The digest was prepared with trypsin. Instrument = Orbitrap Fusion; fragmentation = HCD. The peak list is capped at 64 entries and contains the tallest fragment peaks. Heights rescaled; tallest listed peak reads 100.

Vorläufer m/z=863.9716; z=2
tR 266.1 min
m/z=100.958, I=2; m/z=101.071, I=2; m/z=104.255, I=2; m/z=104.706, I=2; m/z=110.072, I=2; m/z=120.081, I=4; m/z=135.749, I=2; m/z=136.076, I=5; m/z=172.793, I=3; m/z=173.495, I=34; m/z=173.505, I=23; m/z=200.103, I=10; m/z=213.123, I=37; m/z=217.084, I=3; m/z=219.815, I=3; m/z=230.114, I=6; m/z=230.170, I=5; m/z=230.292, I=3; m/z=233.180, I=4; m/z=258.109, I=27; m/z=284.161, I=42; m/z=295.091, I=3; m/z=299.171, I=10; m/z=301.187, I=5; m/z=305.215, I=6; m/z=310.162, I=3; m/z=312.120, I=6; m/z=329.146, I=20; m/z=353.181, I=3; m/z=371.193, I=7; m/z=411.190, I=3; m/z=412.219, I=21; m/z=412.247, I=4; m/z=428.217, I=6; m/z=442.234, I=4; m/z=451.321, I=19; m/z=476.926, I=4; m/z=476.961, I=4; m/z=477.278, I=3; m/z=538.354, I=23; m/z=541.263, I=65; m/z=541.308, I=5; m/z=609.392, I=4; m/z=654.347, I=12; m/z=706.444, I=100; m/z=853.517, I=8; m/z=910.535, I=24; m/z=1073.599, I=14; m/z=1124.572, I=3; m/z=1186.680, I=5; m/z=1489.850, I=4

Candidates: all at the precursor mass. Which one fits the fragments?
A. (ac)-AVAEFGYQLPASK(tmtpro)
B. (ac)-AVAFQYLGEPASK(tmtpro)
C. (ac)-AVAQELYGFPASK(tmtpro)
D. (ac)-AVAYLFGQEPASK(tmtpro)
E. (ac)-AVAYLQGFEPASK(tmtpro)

Chosen: C ((ac)-AVAQELYGFPASK(tmtpro)). Matched b and y ions by option: 6 for A, 6 for B, 13 for C, 6 for D and 6 for E.

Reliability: very strong, 99%
Annotation: 451.321 y1, 538.354 y2, 609.392 y3, 706.444 y4, 853.517 y5, 910.535 y6, 1073.599 y7, 1186.680 y8, 213.123 b2, 284.161 b3, 412.219 b4, 541.263 b5, 654.347 b6, 200.103 internal AQ, 230.114 internal QE-CO, 258.109 internal QE, 299.171 internal VAQ, 329.146 internal AQE, 353.181 internal QEL-H2O, 371.193 internal QEL, 428.217 internal VAQE, 442.234 internal AQEL, 101.071 Q immonium, 120.081 F immonium, 136.076 Y immonium, 305.215 cleaved tag